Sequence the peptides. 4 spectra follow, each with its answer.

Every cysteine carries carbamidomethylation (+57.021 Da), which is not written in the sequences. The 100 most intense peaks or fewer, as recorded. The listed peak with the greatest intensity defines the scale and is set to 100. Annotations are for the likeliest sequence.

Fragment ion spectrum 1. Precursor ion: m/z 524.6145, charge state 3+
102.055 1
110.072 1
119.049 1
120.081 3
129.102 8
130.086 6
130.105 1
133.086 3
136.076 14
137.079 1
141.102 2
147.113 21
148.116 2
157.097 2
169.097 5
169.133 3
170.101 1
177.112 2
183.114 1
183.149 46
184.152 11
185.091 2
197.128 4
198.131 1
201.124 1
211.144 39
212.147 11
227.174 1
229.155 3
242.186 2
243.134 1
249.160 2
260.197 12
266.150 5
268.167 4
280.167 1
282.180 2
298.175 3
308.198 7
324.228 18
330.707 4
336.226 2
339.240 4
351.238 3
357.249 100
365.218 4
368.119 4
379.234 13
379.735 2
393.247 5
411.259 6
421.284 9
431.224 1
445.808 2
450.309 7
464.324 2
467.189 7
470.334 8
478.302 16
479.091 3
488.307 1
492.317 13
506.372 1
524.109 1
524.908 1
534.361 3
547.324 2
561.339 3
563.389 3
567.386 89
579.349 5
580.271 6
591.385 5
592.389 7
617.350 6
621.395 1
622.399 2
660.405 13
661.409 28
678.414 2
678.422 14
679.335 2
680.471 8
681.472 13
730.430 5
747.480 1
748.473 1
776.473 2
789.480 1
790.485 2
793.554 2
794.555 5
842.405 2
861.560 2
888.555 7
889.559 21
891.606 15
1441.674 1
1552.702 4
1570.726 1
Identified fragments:
147.11 → y1 +K
260.20 → y2 +L
488.31 → y4 +EV
617.35 → y5 +E
730.43 → y6 +L
368.12 → b3 +DDH
467.19 → b4 +V
580.27 → b5 +L
679.34 → b6 +V
842.41 → b7 +Y
129.10 → y1-H2O
130.09 → y1-NH3
242.19 → y2-H2O
102.06 → Imm-E
110.07 → Imm-H
136.08 → Imm-Y
130.11 → y1-H2O isotope
137.08 → Imm-Y isotope
148.12 → y1 isotope
Assignment: DDHVLVYLEEVLK
Conf.: fairly high, 90%
Alternative assignments: nothing close
Modifications: none
Calculated monoisotopic mass: 1570.8243 Da
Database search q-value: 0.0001
Precursor neutral mass: 1570.822 Da

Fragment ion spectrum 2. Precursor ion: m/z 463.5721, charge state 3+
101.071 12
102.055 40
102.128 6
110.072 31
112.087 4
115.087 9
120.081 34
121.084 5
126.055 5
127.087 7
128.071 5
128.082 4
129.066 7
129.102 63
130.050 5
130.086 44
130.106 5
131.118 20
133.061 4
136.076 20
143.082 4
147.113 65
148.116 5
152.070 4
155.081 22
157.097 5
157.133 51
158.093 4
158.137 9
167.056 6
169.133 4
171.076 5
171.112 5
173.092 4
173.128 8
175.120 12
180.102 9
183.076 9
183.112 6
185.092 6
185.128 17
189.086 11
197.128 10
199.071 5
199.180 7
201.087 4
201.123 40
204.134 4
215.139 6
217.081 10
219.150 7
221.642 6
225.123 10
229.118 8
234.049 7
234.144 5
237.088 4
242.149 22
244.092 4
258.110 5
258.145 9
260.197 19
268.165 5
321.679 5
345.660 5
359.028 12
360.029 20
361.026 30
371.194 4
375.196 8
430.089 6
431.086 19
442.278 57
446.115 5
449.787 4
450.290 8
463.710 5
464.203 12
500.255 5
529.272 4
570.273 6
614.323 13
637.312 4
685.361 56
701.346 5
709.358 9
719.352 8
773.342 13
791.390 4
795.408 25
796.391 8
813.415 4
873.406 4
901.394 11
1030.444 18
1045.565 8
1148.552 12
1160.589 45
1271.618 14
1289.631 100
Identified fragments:
147.11 → y1 +K
260.20 → y2 +L
719.35 → y6
1045.57 → y9 +RVA
1160.59 → y10 +D
1289.63 → y11 +E
229.12 → b2 +VE
129.10 → y1-H2O
130.09 → y1-NH3
614.32 → y5-H2O
701.35 → y6-H2O
1271.62 → y11-H2O
201.12 → a2
258.15 → int. VAS
371.19 → int. QEL
101.07 → Imm-Q
102.06 → Imm-E
112.09 → Imm-R-NH3
130.11 → y1-H2O isotope
148.12 → y1 isotope
Assignment: VEDRVASDQELK
Conf.: high, 99%
Alternative assignments: nothing close
Modifications: none
Calculated monoisotopic mass: 1387.6943 Da
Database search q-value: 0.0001
Protein match: Sorting nexin (snx5, Q803H8)
Taxon: Danio rerio
Precursor neutral mass: 1387.694 Da

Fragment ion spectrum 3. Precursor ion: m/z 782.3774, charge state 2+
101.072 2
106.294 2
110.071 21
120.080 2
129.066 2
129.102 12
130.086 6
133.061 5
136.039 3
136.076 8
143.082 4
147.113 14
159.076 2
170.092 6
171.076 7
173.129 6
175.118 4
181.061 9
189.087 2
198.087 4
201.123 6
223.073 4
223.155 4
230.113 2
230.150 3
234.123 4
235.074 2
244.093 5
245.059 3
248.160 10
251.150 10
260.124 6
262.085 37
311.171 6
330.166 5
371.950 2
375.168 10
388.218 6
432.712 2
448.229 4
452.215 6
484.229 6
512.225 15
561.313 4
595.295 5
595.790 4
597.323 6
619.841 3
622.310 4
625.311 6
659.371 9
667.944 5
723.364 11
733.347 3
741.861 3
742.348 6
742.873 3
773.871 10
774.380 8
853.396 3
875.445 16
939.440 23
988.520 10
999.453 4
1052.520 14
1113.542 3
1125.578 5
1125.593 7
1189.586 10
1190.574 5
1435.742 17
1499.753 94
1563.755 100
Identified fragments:
147.11 → y1 +K
248.16 → y2 +T
452.22 → y4 +GM[Oxidation]
622.31 → y6 +GI
723.36 → y7 +T
939.44 → y9 +TD
1052.52 → y10 +I
1189.59 → y11 +H
595.30 → y11 2+
262.09 → b2 +NM[Oxidation]
375.17 → b3 +L
512.23 → b4 +H
625.31 → b5 +I
999.45 → b9
129.10 → y1-H2O
130.09 → y1-NH3
230.15 → y2-H2O
388.22 → y4-CH4SO
659.37 → y7-CH4SO
875.45 → y9-CH4SO
988.52 → y10-CH4SO
1125.58 → y11-CH4SO
198.09 → b2-CH4SO
245.06 → b2-NH3
311.17 → b3-CH4SO
448.23 → b4-CH4SO
561.31 → b5-CH4SO
484.23 → a4
773.87 → p-NH3 2+
330.17 → int. ITD
110.07 → Imm-H
Assignment: NM[Oxidation]LHITDTGIGM[Oxidation]TK
Conf.: high, 99%
Alternative assignments: nothing close
Modifications: oxidation on M2 and oxidation on M12
Calculated monoisotopic mass: 1562.7433 Da
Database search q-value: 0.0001
Protein match: Endoplasmin (hsp90b1, Q7T3L3)
Taxon: Danio rerio
Precursor neutral mass: 1562.740 Da

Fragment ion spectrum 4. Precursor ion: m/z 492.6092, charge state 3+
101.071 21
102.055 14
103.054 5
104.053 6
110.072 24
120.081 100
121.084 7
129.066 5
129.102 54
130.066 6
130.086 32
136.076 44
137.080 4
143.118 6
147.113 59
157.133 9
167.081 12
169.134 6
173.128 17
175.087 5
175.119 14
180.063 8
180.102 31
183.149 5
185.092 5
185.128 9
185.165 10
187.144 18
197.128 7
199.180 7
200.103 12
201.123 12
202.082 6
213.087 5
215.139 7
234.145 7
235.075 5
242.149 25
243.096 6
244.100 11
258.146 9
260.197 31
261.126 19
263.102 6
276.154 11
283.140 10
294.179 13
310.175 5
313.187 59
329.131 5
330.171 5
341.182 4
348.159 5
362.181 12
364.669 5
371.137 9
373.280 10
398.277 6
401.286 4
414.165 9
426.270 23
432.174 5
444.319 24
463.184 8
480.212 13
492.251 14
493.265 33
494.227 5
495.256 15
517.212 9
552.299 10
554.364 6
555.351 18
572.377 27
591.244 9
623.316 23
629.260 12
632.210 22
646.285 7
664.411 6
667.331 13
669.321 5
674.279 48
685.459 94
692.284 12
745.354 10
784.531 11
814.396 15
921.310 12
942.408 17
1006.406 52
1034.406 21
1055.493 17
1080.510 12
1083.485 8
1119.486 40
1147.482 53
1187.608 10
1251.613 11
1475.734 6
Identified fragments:
147.11 → y1 +K
260.20 → y2 +L
373.28 → y3 +L
187.14 → y3 2+
444.32 → y4 +A
572.38 → y5 +Q
685.46 → y6 +I
784.53 → y7 +V
261.13 → b2 +LM[Oxidation]
348.16 → b3 +S
463.18 → b4 +D
591.24 → b5 +Q
129.10 → y1-H2O
130.09 → y1-NH3
555.35 → y5-NH3
197.13 → b2-CH4SO
674.28 → b6-H2O
313.19 → int. IQA
426.27 → int. IQAL
432.17 → int. SDQT
101.07 → Imm-Q
104.05 → Imm-M
Assignment: LM[Oxidation]SDQTVIQALLK
Conf.: high, 99%
Alternative assignments: nothing close
Modifications: oxidation on M2
Calculated monoisotopic mass: 1474.8065 Da
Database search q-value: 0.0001
Protein match: Periostin (postna, A0AC58GMC3)
Taxon: Danio rerio
Precursor neutral mass: 1474.806 Da

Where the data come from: The origin of the sample is Danio rerio. Peptides were produced with trypsin as the protease. Instrument = Q Exactive. Fragment peaks have been charge-reduced to 1+ wherever their charge could be determined.